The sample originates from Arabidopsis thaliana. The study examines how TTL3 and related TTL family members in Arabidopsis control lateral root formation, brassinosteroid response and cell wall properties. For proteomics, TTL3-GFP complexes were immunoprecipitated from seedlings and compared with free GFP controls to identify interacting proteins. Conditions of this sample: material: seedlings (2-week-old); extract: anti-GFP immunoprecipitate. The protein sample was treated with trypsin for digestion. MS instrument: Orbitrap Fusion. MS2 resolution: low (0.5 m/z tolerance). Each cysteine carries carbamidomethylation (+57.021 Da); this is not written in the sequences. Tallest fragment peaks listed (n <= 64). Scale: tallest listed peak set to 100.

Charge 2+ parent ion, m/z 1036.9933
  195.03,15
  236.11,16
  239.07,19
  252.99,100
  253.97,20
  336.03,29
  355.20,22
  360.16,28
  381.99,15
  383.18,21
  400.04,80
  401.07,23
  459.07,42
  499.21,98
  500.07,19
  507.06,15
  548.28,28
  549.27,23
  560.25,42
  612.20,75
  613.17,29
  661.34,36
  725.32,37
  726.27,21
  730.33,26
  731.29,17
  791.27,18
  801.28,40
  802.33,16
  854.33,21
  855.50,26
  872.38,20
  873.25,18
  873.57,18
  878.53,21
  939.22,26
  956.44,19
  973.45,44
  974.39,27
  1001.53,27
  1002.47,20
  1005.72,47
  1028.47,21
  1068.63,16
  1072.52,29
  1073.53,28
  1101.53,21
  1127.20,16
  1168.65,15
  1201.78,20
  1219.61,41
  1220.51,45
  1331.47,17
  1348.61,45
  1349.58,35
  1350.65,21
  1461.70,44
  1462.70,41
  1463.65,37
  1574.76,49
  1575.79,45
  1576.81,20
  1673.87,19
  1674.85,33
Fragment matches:
252.99 b(2)
499.21 b(4)
400.04 b(3)
612.20 b(5)
1574.76 y(15)
1348.61 y(13)
1575.79 y(15) isotope
1461.70 y(14)
973.45 y(10)
459.07 y(4)
560.25 y(5)
1219.61 y(12)
1462.70 y(14) isotope
801.28 y(8)
725.32 b(6)
1349.58 y(13) isotope
613.17 b(5) isotope
1072.52 y(11)
1001.53 b(8)
974.39 y(10) isotope
730.33 y(7)
401.07 b(3) isotope
726.27 b(6) isotope
854.33 b(7) or y(9)-H2O
872.38 y(9)
1002.47 b(8) isotope
500.07 b(4) isotope
1673.87 y(16)
802.33 y(8) isotope
381.99 b(3)-H2O
Candidates, best first:
- DHM(+15.99)VLLEFVTAAGITHGMD (prob. 99%)
Mods: oxidation on M3; Formula: C90H141N23O29S2; Calculated monoisotopic mass: 2071.9707 Da; Mass error: +0.7 ppm; Share of listed intensity explained: 60%; Protein: Green fluorescent protein (GFP, P42212); Peptide ends: one end was not made by the enzyme; Residues the ladder does not order: D1-H2, G13-I14, H16-D19